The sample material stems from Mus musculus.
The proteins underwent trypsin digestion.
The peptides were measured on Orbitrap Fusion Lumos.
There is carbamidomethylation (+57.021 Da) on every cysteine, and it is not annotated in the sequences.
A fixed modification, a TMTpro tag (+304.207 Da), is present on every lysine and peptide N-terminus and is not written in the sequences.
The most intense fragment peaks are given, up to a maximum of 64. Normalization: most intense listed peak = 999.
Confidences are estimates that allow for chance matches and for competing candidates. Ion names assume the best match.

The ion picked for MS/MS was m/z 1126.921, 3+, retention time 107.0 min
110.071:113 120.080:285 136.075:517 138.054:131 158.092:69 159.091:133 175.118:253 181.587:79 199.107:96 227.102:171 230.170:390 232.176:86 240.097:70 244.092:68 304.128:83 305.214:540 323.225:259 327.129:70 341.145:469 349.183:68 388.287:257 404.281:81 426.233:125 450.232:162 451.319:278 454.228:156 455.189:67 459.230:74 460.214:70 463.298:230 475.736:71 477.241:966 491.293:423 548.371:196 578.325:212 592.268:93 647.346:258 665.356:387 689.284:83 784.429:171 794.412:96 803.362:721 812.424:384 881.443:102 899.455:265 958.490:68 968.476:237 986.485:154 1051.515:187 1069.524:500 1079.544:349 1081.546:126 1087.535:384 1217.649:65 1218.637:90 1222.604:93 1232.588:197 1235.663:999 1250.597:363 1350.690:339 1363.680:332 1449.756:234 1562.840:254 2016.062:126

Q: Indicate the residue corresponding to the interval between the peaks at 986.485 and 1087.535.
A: The two peaks differ by 101.050; this matches threonine (T), residue mass 101.048.

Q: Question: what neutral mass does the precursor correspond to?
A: Subtract 1.00728 from the m/z and multiply the result by 3: 3377.741 Da.

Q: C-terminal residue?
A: Arginine, i.e. R.

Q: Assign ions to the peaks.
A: y1 +R = 175.118; y3 +SS = 349.183; y4 +Q = 477.241; y5 +D = 592.268; y7 +PN = 803.362; y8 +K = 1235.663; y9 +D = 1350.690; y10 +V = 1449.756; y11 +L = 1562.840; y15 = 2016.062; b1 +W = 491.293; b2 +S = 578.325; b3 +S = 665.356; b4 +F = 812.424; b5 +S = 899.455; b6 +S = 986.485; b7 +T = 1087.535; b8 +Y = 1250.597; b9 +L = 1363.680; y1-17 = 158.092; y4-18 = 459.230; y4-17 = 460.214; y6-17 = 689.284; y8-18 = 1217.649; y8-17 = 1218.637; b3-18 = 647.346; b4-18 = 794.412; b5-18 = 881.443; b6-18 = 968.476; b7-18 = 1069.524; b8-18 = 1232.588; a1 = 463.298; a4 = 784.429; a6 = 958.490; a8 = 1222.604; int PE-28 = 199.107; int PE = 227.102; int EN = 244.092; int PND = 327.129; int PEN = 341.145; int LPEN = 454.228; int PNDQ = 455.189; immonium F = 120.080; immonium Y = 136.075; immonium W = 159.091; cleaved tag = 305.214

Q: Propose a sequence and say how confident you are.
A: WSSFSSTYLPENILVDKPNDQSSR (confidence 0.99)

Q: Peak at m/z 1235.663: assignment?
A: m/z 1235.663 represents y8, namely the last 8 residues (KPNDQSSR), charge 1+.

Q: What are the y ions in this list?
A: y1, y3, y4, y5, y7, y8, y9, y10, y11 and y15.